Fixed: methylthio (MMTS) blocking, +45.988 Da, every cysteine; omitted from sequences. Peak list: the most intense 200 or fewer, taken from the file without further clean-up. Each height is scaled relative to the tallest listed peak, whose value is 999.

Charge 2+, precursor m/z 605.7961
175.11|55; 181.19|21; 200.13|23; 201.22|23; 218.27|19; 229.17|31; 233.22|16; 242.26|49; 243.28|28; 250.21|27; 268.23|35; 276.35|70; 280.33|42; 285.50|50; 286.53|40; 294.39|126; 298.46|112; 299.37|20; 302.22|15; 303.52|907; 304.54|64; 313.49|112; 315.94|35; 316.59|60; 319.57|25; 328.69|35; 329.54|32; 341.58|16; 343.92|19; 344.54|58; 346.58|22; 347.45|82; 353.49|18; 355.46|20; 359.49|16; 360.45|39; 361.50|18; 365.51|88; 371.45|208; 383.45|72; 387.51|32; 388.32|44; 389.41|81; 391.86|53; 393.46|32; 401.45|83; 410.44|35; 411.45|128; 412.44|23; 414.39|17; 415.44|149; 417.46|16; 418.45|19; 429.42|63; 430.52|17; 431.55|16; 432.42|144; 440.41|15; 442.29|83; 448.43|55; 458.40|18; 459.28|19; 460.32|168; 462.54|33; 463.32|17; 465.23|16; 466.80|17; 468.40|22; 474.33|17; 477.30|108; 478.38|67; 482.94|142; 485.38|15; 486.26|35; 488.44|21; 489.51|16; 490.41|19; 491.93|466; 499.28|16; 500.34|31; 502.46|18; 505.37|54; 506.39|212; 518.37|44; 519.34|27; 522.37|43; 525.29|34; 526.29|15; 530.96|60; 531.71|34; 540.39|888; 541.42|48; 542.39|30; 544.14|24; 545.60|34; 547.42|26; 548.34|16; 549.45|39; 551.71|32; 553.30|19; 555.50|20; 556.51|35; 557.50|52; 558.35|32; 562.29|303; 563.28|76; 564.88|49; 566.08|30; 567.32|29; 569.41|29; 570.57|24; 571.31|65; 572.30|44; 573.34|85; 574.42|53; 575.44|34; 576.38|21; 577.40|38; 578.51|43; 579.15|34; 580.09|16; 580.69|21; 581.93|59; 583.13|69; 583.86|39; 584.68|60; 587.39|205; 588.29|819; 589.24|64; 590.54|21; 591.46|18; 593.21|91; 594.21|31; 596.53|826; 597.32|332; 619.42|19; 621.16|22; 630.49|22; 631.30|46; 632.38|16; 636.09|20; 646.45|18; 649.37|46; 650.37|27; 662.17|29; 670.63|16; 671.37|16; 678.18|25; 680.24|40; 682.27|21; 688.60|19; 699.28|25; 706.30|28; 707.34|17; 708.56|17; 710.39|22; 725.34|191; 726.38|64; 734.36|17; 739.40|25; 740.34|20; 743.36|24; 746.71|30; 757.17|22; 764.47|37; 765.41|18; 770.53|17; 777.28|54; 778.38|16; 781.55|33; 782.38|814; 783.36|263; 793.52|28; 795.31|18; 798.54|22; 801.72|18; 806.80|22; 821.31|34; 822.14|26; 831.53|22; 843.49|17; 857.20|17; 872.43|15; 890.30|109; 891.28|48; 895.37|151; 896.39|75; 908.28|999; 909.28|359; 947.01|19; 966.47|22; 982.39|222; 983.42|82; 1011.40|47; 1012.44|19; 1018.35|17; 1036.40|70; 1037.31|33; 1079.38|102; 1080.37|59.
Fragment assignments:
175.11 y1
229.17 b2
303.52 y2
482.94 y9-18^2
486.26 b5
491.93 y9^2
505.37 y4
540.39 y10^2
562.29 y5
563.28 y5 M+1
596.53 parent-18^2
631.30 b6-18
632.38 b6-18 M+1
649.37 b6
706.30 b7
725.34 y6
726.38 y6 M+1
782.38 y7
783.36 y7 M+1
890.30 b9-18
891.28 b9-18 M+1
895.37 y8
896.39 y8 M+1
908.28 b9
909.28 b9 M+1
982.39 y9
983.42 y9 M+1
1036.40 b10
1037.31 b10 M+1
1079.38 y10
1080.37 y10 M+1
Ranking:
1. MPSIGYGSDKR	confident
Precursor error: -2.9 ppm; Matched intensity: 49%; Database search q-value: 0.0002; Observed mass: 1209.578 Da; Order not shown by the fragments: S8-D9

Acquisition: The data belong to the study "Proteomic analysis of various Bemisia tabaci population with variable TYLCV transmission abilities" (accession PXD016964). The sample comes from Bemisia tabaci. Sample conditions: material: whole adult insects; medium: cotton seedlings. Digest: trypsin. What were the spectra measured on? LTQ Orbitrap Velos. Low-resolution MS/MS; allow 0.5 m/z on fragment masses.